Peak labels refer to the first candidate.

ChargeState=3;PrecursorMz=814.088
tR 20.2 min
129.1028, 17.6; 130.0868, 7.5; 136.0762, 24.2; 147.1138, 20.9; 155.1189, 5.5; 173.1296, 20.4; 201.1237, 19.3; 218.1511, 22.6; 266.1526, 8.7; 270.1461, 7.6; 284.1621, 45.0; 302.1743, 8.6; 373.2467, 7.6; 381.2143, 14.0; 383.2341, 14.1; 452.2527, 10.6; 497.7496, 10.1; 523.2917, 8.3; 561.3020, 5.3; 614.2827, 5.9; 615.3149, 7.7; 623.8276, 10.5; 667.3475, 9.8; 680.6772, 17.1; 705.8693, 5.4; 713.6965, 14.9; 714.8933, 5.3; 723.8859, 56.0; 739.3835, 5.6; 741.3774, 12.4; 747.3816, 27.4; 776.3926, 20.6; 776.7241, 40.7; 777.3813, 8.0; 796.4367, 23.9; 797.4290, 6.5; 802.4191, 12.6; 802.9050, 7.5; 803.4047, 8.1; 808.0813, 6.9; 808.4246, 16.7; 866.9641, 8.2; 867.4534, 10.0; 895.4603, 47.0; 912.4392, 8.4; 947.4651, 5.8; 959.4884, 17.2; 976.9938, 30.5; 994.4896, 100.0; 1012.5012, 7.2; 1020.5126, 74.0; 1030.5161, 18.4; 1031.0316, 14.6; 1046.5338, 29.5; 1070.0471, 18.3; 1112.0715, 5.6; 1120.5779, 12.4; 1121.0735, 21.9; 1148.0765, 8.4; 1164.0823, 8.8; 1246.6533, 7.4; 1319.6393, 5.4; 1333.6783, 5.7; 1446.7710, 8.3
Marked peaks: 147.1138 is y(1); 218.1511 is y(2); 381.2143 is y(3); 452.2527 is y(4); 523.2917 is y(5); 994.4896 is y(10); 497.7496 is y(10)^2+; 1319.6393 is y(13); 802.9050 is y(15)^2+; 866.9641 is y(16)^2+; 895.4603 is y(17)^2+; 976.9938 is y(18)^2+; 1020.5126 is y(19)^2+; 1070.0471 is y(20)^2+; 713.6965 is y(20)^3+; 1120.5779 is y(21)^2+; 747.3816 is y(21)^3+; 1164.0823 is y(22)^2+; 776.3926 is y(22)^3+; 201.1237 is b(2); 302.1743 is b(3); 561.3020 is b(10)^2+; 1446.7710 is b(13); 723.8859 is b(13)^2+; 959.4884 is b(18)^2+; 1030.5161 is b(20)^2+; 1112.0715 is b(21)^2+; 129.1028 is y(1)-H2O; 130.0868 is y(1)-NH3; 284.1621 is b(3)-H2O; 383.2341 is b(4)-H2O; 714.8933 is b(13)-H2O^2+; 173.1296 is a(2); 808.0813 is parent-H2O^3+; 808.4246 is parent-NH3^3+; 136.0762 is immonium Y; 776.7241 is y(22)^3+ isotope; 803.4047 is y(15)^2+ isotope; 1121.0735 is y(21)^2+ isotope
Leading candidate: LSTVSYGKERPLDPGTSEAAYAK
Confidence in the match: very high, 98%
Elemental formula: C107H170N28O37
Monoisotopic mass: 2439.2282 Da

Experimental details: Recorded for this sample: material: cells; genotype: wild type; treatment: electron donor: methanol; dose: 20 mM; medium: sulfate basal medium with cobalt and vitamin B12; time: mid-exponential phase. The proteins underwent trypsin digestion. Fragment spectra were generated by HCD and measured on Orbitrap Exploris 480.